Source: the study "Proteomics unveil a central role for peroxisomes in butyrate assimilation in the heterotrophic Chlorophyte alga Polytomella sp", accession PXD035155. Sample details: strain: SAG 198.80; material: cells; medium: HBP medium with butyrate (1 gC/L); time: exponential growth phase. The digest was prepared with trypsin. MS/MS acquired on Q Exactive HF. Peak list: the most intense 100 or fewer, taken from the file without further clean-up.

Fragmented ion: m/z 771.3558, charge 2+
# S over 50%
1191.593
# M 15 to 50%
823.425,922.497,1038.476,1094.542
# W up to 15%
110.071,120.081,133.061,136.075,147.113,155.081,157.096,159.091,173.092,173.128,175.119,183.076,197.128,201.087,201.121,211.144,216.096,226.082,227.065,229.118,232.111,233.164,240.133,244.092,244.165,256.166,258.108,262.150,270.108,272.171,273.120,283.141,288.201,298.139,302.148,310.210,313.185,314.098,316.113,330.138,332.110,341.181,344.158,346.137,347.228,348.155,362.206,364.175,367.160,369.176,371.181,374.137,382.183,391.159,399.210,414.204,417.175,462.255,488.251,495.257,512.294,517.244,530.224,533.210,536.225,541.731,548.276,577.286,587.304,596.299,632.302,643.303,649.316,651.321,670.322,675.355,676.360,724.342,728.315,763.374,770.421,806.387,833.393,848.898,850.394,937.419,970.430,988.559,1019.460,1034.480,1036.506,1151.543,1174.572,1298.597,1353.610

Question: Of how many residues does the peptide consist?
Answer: 13 residues long.

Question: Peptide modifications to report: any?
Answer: No.

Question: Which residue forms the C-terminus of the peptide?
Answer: Lysine, K.

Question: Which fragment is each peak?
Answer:
ion	m/z
y1	147.113
y3	347.228
y4	462.255
y5	577.286
y6	763.374
y6^2	382.183
y7	850.394
y8	937.419
y9	1038.476
y10	1151.543
b2	244.092
b3	391.159
b2-H2O	226.082
b2-NH3	227.065
b3-NH3	374.137
a2	216.096
DDT-H2O internal	314.098
DDT internal	332.110
FLT internal	362.206
immonium F	120.081
immonium W	159.091

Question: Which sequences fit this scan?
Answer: DQFLTSSWDDTVK, 99%